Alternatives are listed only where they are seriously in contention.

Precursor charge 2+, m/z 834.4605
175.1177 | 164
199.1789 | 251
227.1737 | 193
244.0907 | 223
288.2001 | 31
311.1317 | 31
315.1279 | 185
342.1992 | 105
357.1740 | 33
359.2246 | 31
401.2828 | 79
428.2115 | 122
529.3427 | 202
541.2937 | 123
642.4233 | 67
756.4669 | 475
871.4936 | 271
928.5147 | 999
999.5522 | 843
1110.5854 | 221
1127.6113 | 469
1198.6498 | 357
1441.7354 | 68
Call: LLDQAQAGDNIGALLR
Confidence in the match: 50%
Alternatives: LLDQAQAGDNIGALIR [50%]
Leucine and isoleucine cannot be told apart here.
Neutral mass: 1666.906 Da
Explained peaks (best match): y1 = 175.1177, a2 = 199.1789, b2 = 227.1737, internal-DQ = 244.0907, y2 = 288.2001, internal-DQA = 315.1279, b3 = 342.1992, internal-LDQ = 357.1740, y3 = 401.2828, internal-LDQA = 428.2115, y5 = 529.3427, b5 = 541.2937, y6 = 642.4233, y7 = 756.4669, y8 = 871.4936, y9 = 928.5147, y10 = 999.5522, y11-NH3 = 1110.5854, y11 = 1127.6113, y12 = 1198.6498, y14 = 1441.7354

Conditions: Experimental condition: organism: Homo sapiens; material: dental calculus (archaeological); extract: SP3 protein extraction, trypsin digest. The protease here was trypsin. Acquired on Q Exactive.